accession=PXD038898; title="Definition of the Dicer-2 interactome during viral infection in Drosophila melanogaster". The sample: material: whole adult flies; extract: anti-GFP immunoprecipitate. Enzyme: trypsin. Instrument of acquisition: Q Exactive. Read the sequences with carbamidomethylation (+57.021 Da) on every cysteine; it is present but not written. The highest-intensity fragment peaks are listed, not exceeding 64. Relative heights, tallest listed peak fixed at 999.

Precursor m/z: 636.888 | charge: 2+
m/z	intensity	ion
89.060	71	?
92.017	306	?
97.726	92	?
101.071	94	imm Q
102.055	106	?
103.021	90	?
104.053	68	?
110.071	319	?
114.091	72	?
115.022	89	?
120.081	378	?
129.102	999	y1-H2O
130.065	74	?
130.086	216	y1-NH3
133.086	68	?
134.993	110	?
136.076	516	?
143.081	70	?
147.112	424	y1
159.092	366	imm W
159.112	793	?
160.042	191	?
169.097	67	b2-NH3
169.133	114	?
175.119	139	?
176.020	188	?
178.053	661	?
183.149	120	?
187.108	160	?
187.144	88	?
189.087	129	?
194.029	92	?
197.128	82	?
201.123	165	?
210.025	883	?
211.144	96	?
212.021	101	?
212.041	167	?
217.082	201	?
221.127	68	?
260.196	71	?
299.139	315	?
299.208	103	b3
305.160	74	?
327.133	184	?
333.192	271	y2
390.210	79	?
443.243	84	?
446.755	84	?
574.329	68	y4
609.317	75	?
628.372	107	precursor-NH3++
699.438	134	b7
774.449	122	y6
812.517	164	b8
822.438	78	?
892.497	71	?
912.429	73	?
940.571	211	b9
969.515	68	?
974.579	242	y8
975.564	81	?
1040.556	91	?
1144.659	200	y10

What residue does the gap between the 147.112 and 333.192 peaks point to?
The interval measures 186.080 and matches tryptophan (W), residue mass 186.079.

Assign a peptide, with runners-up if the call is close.
KGISLSLIQWK
Confidence in the match: secure, 99%

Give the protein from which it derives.
RNA polymerase II transcriptional coactivator (Ssb-c31a, Q9VLR5), residues 85 to 95.

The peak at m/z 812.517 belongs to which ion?
At m/z 812.517 the ion is b8, which denotes the first 8 residues (KGISLSLI), charge 1+.

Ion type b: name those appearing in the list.
b3, b7, b8 and b9.